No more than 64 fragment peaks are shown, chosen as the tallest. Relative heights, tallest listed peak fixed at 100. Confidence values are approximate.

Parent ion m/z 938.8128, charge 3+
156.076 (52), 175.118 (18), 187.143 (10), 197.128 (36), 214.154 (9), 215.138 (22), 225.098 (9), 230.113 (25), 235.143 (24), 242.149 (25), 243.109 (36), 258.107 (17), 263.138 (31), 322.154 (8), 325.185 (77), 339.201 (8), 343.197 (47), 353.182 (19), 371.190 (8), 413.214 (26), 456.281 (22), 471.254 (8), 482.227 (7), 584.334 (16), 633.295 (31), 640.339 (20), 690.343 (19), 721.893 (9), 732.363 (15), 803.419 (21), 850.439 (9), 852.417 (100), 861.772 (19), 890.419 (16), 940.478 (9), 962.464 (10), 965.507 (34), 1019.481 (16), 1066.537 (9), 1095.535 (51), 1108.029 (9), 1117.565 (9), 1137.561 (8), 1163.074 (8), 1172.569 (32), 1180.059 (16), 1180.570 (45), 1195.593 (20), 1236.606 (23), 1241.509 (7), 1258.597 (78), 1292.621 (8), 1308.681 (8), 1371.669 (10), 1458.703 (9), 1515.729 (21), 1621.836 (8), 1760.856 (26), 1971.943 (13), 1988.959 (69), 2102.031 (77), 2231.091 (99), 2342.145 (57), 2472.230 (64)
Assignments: 156.08 y(1) +H | 243.11 y(2) +S | 413.21 y(4) +GL | 640.34 y(6) +NL | 852.42 y(8) +PD | 965.51 y(9) +L | 1066.54 y(10) +T | 1195.59 y(11) +E | 1308.68 y(12) +L | 1760.86 y(16) | 1988.96 y(18) +DL | 2102.03 y(19) +L | 2231.09 y(20) +E | 2472.23 y(22) +LQ | 1236.61 y(22)(2+) | 215.14 b(2) +LT | 343.20 b(3) +Q | 456.28 b(4) +L | 584.33 b(5) +Q | 225.10 y(2)-H2O | 1971.94 y(18)-NH3 | 2342.15 y(21)-NH3 | 197.13 b(2)-H2O | 325.19 b(3)-H2O | 187.14 a(2) | 214.15 internal QL-CO | 230.11 internal TQ | 242.15 internal QL | 258.11 internal QE | 353.18 internal LQE-H2O | 371.19 internal LQE | 471.25 internal TQLQ
Ranked matches:
1. LTQLQELDLSNNHLETLPDNLGLSH (confidence 99%)
PTMs: none
Calculated mass: 2813.4196 Da
Mass error: -1.1 ppm
Intensity explained: 65%
Bonds covered: 16 of 24
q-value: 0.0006
Source protein: Leucine-rich repeat and WD repeat-containing protein 1 (LRWD1, Q9UFC0)
Protein positions: 46-70
Taxon: Homo sapiens
Neutral mass: 2813.417 Da
Cleavage: one end was not made by the enzyme
Residues whose order the peaks leave open: L1-T2, D8-L9, S10-H13, P18-D19, N20-L21, G22-L23

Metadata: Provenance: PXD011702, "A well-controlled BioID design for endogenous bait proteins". Taxonomy: Homo sapiens. Conditions of this sample: strain: HCT116; material: cells; treatment: doxorubicin and biotin; dose: doxorubicin 1 µM; biotin 50 µM; time: 24 h; medium: McCoy's 5A with dialyzed FBS; extract: streptavidin enrichment of biotinylated proteins. Digestion enzyme: trypsin. Instrument of acquisition: Q Exactive. Note that fragments of known charge are reported as if singly charged.